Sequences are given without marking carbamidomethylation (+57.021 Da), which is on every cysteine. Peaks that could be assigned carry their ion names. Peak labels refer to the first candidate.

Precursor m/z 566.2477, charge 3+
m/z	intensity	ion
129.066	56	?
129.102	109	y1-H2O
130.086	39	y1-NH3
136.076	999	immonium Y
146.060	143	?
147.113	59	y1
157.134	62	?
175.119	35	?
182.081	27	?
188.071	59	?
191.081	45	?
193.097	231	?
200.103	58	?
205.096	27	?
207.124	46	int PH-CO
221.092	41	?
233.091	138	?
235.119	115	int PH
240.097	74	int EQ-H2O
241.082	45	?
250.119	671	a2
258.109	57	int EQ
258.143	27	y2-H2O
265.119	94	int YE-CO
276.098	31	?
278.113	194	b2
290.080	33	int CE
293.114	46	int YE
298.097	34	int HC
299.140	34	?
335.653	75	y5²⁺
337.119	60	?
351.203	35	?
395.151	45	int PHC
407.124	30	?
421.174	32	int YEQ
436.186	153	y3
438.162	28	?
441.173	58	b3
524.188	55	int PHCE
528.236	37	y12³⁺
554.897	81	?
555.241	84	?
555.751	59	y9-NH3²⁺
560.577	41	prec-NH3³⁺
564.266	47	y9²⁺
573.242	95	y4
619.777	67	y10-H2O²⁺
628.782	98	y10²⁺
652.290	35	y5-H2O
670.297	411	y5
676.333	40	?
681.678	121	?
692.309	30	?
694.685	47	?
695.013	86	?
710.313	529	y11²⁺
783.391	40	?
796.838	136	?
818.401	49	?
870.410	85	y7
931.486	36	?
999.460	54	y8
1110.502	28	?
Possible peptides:
1. NYYEQESLPHCEK (99%)
Mods: only the fixed ones
Formula: C73H105N19O26S
Calculated mass: 1695.7199 Da
Share of listed intensity explained: 70%
Backbone bonds with an ion: 10 of 12
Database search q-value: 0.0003
Protein: Paxillin-B (paxB, Q8MML5)
Residues: 373-385
Observed mass: 1695.721 Da
Order not shown by the fragments: S7-L8, C11-E12

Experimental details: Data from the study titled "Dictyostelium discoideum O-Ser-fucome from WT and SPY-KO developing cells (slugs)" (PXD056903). Species of origin: Dictyostelium discoideum. O-fucosylated proteins of Dictyostelium discoideum slugs were captured by immunoprecipitation with anti-O-Ser-fucose antibodies. Wild-type AX3 was compared with a spy knockout lacking the O-fucosyltransferase, using three biological replicates with three technical replicates each. The sample: strain: AX3; genotype: wild type; treatment: immunoprecipitation with anti-O-Ser-fucose antibody; extract: anti-FOS immunoprecipitate. Peptides were generated by digestion with trypsin. Instrument: Q Exactive Plus; fragmentation: HCD.